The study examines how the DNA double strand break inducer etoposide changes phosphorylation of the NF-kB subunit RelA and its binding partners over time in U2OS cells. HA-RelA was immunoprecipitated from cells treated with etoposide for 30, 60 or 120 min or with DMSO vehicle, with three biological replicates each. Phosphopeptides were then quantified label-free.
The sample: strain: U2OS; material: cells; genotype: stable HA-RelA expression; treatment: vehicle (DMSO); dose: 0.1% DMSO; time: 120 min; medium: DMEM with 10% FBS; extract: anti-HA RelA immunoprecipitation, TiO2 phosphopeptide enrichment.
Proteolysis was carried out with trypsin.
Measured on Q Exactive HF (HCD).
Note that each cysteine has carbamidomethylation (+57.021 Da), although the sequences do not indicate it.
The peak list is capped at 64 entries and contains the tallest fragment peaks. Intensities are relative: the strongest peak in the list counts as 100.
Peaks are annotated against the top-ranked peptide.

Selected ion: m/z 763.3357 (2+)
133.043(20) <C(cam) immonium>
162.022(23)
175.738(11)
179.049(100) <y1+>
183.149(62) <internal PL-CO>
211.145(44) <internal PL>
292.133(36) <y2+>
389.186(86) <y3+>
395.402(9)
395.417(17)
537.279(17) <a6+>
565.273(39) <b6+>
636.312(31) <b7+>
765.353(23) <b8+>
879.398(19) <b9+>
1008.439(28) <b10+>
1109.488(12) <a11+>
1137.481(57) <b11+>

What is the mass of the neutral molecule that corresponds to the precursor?
1524.657 Da, from (m/z − 1.00728) × 2.

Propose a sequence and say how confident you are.
AGADIHAENEEPLC
Conf.: very high, 99%

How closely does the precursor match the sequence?
The mass error is +3.5 ppm, as the calculated m/z is 763.3330.